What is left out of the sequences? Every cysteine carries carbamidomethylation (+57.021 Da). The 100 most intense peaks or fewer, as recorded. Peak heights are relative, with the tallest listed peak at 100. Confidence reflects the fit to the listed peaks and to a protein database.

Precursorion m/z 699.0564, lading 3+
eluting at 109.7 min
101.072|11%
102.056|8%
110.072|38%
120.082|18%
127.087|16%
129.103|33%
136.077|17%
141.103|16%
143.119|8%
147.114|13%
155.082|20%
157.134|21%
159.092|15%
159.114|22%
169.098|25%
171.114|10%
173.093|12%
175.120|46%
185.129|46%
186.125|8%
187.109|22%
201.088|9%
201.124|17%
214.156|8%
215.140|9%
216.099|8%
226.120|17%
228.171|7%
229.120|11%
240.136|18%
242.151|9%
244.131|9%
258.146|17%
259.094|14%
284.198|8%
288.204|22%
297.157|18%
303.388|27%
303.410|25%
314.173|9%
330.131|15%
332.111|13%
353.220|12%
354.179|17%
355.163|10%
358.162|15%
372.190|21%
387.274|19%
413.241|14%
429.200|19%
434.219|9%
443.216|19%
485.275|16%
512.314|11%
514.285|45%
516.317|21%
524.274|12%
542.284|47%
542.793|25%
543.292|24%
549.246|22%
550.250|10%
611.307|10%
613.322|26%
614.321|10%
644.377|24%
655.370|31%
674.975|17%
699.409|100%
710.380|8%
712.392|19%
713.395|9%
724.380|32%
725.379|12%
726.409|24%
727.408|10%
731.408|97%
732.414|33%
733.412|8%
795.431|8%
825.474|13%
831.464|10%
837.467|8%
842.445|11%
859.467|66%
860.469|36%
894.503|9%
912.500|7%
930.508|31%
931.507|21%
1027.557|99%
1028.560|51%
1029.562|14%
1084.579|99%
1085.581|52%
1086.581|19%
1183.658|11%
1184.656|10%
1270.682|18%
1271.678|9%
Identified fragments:
y1 +R: 175.120
y2 +I: 288.204
y3 +V: 387.274
y4 +E: 516.317
y5 +Q: 644.377
y6 +S: 731.408
y7 +Q: 859.467
y8 +A: 930.508
y9 +P: 1027.557
y9²⁺: 514.285
y10 +G: 1084.579
y10²⁺: 542.793
y11 +V: 1183.658
y12 +S: 1270.682
b2 +LA: 185.129
b3 +E: 314.173
b4 +E: 443.216
b5 +V: 542.284
b6 +I: 655.370
b7 +A: 726.409
b8 +V: 825.474
b9 +S: 912.500
y7-NH3: 842.445
b5-H2O: 524.274
b9-H2O: 894.503
a2: 157.134
internal GP-CO: 127.087
internal PA-CO: 141.103
internal AV-CO: 143.119
internal GP: 155.082
internal VS-CO: 159.114
internal PA: 169.098
internal AV: 171.114
internal AE-CO: 173.093
internal VS: 187.109
internal AE: 201.088
internal EV-CO: 201.124
internal QS: 216.099
internal GPA: 226.120
internal EV: 229.120
internal AVS-H2O: 240.136
internal SVG: 244.131
internal AVS: 258.146
internal EE: 259.094
internal VIA: 284.198
internal PAQ: 297.157
internal AEE: 330.131
internal GPAQ: 354.179
internal EEV: 358.162
internal EVIA: 413.241
internal AEEV: 429.200
imm(Q): 101.072
imm(E): 102.056
y10²⁺+i: 543.292
b7+i: 727.408
y6+i: 732.414
y6+2i: 733.412
y7+i: 860.469
y8+i: 931.507
y9+i: 1028.560
y9+2i: 1029.562
y10+i: 1085.581
y10+2i: 1086.581
y11+i: 1184.656
y12+i: 1271.678
Rank 1: LAEEVIAVSVGPAQSQEVIR (very strong)
Modifications: none
Molecular formula: C91H155N25O31
Cleavages seen: 18 of 19
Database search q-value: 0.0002
Organism: Drosophila melanogaster
Observed mass: 2094.147 Da

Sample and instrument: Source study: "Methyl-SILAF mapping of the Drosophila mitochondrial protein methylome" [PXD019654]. The sample comes from Drosophila melanogaster. The enzyme used for digestion was trypsin. These are HCD spectra.